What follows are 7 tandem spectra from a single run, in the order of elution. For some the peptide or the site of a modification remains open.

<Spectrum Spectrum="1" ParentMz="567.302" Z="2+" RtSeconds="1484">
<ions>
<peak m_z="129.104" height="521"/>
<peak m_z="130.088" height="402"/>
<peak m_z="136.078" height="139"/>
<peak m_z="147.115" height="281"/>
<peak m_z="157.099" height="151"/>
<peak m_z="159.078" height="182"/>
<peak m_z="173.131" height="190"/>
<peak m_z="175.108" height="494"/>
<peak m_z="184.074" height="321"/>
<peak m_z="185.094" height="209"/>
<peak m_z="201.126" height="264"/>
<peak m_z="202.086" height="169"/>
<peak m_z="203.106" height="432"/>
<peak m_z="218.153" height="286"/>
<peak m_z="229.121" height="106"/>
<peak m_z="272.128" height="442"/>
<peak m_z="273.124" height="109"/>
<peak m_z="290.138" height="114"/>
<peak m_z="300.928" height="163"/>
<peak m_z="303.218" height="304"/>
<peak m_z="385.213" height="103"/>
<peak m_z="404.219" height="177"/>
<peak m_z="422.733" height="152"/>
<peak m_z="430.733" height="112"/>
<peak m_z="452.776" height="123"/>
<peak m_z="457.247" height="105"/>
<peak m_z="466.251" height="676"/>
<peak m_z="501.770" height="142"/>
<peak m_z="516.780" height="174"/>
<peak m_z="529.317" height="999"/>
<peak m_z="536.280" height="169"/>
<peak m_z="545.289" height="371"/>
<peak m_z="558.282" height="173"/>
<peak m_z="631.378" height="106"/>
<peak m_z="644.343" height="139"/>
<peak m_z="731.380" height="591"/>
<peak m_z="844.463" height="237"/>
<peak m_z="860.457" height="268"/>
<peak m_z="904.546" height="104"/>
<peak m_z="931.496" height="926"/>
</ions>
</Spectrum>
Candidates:
  TTSLSDPEKR (prob. 0.99)
Modifications: none
Intensity explained: 59%
Peak annotations: 303.218 (y2); 529.317 (y4); 644.343 (y5); 731.380 (y6); 844.463 (y7); 422.733 (y7(2+)); 931.496 (y8); 466.251 (y8(2+)); 516.780 (y9(2+)); 203.106 (b2); 290.138 (b3); 457.247 (y8-18(2+)); 185.094 (b2-18); 272.128 (b3-18); 385.213 (b4-18); 175.108 (a2); 173.131 (int. SL-28); 201.126 (int. SL)

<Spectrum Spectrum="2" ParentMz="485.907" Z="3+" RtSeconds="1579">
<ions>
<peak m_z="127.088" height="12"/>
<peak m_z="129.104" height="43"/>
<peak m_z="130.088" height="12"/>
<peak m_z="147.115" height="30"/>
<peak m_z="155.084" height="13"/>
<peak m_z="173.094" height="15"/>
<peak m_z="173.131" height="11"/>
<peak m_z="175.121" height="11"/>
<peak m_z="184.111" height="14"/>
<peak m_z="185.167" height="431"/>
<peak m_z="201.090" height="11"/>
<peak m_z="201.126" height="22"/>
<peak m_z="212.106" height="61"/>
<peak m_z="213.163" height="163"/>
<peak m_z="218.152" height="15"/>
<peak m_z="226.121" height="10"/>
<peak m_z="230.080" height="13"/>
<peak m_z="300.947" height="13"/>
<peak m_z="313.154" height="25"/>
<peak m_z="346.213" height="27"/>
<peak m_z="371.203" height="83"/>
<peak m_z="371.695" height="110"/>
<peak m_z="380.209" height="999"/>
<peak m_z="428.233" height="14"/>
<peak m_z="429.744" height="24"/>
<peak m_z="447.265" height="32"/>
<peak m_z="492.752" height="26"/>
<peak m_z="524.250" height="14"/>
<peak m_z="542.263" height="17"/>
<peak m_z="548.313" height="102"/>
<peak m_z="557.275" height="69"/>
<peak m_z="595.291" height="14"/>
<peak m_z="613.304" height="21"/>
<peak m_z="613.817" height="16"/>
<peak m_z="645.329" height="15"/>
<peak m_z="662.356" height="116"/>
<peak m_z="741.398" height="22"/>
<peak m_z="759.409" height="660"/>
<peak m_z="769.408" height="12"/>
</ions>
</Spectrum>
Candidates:
  GGDIEEERPNPSR (prob. 0.90)
Modifications: none
Intensity explained: 5%
Peak annotations: 175.121 (y1); 428.233 (y7(2+)); 492.752 (y8(2+)); 557.275 (y9(2+)); 613.817 (y10(2+)); 230.080 (b3)

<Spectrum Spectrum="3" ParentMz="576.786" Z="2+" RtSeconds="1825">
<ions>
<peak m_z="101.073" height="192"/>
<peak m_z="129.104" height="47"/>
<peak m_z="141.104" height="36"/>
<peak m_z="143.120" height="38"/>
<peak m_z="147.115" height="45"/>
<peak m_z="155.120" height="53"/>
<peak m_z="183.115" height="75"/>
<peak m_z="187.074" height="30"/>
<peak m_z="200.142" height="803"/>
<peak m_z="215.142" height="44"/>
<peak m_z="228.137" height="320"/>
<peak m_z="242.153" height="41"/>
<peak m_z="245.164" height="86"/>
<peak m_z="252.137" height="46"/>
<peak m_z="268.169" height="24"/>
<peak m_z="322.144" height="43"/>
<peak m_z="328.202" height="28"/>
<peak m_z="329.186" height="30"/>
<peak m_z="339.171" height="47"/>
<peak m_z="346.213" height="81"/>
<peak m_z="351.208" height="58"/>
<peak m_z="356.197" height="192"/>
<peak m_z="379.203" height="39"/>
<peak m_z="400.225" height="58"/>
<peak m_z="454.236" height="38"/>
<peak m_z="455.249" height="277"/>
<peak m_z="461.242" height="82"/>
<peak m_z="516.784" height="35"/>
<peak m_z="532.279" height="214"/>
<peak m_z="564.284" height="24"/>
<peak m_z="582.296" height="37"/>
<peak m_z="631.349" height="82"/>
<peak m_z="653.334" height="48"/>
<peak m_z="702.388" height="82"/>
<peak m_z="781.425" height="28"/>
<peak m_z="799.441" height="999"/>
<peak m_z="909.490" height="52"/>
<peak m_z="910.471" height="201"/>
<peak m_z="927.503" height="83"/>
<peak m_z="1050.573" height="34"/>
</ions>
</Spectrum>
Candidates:
  GEEAGSLYAQK (prob. 0.90)
Modifications: none
Intensity explained: 4%
Peak annotations: 147.115 (y1); 346.213 (y3); 187.074 (b2); 329.186 (y3-17)

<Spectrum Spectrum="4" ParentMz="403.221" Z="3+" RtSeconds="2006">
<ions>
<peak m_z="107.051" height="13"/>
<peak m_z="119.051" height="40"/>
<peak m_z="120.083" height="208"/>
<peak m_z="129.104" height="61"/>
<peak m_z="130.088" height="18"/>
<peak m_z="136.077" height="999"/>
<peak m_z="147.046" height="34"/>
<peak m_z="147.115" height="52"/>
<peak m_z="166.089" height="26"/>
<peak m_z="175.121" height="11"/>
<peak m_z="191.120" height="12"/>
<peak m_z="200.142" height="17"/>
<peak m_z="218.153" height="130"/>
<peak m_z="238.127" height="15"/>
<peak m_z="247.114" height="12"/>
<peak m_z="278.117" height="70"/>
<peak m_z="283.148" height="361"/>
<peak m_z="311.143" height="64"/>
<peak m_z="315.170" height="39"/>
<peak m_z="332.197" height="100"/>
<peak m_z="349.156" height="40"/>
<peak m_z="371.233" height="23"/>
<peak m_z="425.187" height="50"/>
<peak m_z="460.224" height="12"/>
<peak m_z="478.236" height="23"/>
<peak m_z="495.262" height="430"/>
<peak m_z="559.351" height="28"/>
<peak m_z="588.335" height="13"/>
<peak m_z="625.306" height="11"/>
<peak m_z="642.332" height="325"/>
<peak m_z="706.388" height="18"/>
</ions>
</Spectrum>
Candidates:
  NSELAAAEFKK (prob. 0.60)
  anything else (prob. 0.40)
Peak annotations: 147.115 (y1); 130.088 (y1-17); 495.262 (y9-17(2+)); 120.083 (immonium F)

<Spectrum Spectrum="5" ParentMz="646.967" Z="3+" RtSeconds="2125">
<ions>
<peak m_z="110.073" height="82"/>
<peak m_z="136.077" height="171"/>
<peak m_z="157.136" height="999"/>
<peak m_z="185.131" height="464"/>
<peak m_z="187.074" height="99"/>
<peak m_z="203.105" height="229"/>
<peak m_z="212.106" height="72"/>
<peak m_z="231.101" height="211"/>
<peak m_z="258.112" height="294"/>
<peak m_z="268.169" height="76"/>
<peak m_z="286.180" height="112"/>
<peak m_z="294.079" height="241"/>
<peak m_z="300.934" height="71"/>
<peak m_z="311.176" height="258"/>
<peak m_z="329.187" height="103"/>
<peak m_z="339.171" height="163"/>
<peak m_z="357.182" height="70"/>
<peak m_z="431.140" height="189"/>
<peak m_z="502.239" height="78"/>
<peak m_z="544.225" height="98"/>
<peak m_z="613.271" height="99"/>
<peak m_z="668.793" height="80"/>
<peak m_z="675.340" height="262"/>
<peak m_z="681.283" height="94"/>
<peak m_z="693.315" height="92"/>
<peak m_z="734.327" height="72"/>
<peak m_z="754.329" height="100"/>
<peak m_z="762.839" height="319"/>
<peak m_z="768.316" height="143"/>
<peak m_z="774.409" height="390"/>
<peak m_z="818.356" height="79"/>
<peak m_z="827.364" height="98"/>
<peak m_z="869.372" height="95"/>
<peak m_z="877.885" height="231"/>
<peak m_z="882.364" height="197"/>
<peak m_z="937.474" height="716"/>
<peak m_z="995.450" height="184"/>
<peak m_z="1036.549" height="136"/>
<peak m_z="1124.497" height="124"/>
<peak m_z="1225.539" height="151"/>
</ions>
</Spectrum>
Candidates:
  ALTEGNQTELNSHLHC[Carbamidomethyl]D (prob. 0.99)
Modifications: carbamidomethylation on C16
Intensity explained: 62%
Peak annotations: 294.079 (y2); 431.140 (y3); 544.225 (y4); 681.283 (y5); 768.316 (y6); 882.364 (y7); 995.450 (y8); 1124.497 (y9); 1225.539 (y10); 613.271 (y10(2+)); 734.327 (y12(2+)); 762.839 (y13(2+)); 827.364 (y14(2+)); 877.885 (y15(2+)); 185.131 (b2); 286.180 (b3); 668.793 (y11-17(2+)); 754.329 (y13-17(2+)); 818.356 (y14-18(2+)); 869.372 (y15-17(2+)); 268.169 (b3-18); 157.136 (a2); 203.105 (int. TE-28); 231.101 (int. TE); 110.073 (immonium H)
Probable second peptide in the scan: EGAVYVNDEAVK (2+, m/z 647.33): 187.074 (b2); 258.112 (b3); 357.182 (b4); 675.340 (y6); 774.409 (y7); 937.474 (y8); 1036.549 (y9)

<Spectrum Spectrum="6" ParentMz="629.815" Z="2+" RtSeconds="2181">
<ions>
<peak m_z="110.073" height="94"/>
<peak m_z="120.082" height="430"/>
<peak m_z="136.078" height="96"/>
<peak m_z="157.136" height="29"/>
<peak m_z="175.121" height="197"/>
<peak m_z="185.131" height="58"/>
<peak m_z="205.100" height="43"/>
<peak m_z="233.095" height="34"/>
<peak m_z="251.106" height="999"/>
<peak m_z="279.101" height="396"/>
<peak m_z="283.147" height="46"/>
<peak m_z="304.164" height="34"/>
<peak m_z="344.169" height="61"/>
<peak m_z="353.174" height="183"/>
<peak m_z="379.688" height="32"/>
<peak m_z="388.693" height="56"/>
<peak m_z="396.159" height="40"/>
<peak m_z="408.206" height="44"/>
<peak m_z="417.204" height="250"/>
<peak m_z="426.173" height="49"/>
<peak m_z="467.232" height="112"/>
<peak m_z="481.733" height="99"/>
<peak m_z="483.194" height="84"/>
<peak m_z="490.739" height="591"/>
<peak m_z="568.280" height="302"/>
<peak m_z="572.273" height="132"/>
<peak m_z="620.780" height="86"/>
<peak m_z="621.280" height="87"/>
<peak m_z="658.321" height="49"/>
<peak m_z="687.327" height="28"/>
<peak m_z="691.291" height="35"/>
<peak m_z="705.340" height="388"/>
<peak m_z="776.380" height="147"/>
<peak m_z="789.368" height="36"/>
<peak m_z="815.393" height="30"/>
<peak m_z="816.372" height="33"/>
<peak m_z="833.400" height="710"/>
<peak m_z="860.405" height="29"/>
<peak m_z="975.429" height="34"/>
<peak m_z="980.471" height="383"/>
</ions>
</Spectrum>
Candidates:
  IAVDAMGGDNAPK (prob. 0.90)
Modifications: none
Intensity explained: 3%
Peak annotations: 789.368 (y8); 860.405 (y9); 975.429 (y10); 185.131 (b2); 157.136 (a2)
Probable second peptide in the scan: DYFGAHTYER (2+, m/z 629.79): 175.121 (y1); 279.101 (b2); 304.164 (y2); 426.173 (b3); 467.232 (y3); 483.194 (b4); 568.280 (y4); 691.291 (b6); 705.340 (y5); 776.380 (y6); 833.400 (y7); 980.471 (y8)

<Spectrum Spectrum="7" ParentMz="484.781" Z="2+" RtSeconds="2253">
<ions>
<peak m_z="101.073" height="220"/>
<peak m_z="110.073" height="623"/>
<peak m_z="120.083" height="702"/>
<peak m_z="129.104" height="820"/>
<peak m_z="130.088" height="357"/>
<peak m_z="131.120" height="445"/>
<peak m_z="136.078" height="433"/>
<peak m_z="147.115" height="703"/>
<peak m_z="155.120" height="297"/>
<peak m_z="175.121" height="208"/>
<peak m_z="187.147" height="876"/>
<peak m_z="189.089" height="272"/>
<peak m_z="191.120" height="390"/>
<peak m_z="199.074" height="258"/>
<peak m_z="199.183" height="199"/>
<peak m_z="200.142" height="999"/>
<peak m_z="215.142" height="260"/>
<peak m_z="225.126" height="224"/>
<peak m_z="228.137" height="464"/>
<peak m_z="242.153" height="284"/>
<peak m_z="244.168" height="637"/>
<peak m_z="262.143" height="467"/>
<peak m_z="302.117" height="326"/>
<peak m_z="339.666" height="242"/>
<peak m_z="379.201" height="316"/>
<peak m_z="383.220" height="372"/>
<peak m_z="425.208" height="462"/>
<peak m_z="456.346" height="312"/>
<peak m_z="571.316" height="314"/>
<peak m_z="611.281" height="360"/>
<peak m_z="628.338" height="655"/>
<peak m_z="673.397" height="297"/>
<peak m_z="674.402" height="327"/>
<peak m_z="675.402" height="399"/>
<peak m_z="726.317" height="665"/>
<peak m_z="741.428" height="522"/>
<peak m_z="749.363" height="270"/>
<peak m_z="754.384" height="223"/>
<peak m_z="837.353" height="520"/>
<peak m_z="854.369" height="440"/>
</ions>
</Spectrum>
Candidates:
  KAAYSTSIK (prob. 0.90)
Modifications: none
Intensity explained: 15%
Peak annotations: 147.115 (y1); 200.142 (b2); 130.088 (y1-17); 136.078 (immonium Y)

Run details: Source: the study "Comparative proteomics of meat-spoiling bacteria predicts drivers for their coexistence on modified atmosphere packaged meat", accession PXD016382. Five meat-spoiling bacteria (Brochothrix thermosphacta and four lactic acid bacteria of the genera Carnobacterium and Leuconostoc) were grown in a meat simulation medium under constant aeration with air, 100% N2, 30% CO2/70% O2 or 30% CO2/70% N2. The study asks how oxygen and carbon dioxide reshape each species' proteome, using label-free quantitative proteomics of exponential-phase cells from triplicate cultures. Recorded for this sample: material: bacterial cells; medium: meat simulation medium; time: exponential growth phase. Protease used: trypsin. Measured on Q Exactive HF-X (HCD).